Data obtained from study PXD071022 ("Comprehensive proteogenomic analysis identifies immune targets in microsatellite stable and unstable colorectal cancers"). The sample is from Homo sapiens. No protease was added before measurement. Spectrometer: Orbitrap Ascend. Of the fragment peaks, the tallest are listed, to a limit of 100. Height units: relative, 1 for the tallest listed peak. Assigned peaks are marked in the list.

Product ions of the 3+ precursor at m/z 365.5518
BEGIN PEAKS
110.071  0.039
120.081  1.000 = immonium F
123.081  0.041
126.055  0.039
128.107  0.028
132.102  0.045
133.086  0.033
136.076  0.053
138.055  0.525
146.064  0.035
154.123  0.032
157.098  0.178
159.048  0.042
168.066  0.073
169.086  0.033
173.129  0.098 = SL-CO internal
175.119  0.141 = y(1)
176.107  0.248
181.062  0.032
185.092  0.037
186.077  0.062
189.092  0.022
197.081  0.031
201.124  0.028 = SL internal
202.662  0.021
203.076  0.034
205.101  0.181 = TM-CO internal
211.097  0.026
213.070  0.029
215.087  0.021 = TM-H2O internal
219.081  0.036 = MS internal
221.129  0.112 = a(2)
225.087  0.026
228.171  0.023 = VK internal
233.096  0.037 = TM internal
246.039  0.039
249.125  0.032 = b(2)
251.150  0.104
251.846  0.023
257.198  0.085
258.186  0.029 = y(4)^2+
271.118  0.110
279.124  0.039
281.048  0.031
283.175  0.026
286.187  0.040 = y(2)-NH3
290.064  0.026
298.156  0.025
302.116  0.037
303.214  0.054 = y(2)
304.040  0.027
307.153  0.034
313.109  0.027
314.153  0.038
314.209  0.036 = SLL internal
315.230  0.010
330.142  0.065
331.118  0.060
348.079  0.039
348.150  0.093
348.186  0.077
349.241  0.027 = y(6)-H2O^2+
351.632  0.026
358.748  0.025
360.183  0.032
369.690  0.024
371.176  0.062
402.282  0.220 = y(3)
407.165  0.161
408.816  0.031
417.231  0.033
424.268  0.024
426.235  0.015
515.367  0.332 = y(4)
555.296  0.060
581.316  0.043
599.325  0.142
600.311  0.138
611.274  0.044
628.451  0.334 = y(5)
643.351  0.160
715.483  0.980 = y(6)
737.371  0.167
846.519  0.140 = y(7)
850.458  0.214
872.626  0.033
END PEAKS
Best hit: FTMSLLVKR (prob. 0.99)
Molecular formula: C50H87N13O12S | Theoretical neutral mass: 1093.6318 Da | Error: +1.6 ppm | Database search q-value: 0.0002 | Species: Homo sapiens | Neutral mass: 1093.634 Da | Residues the ladder does not order: F1-T2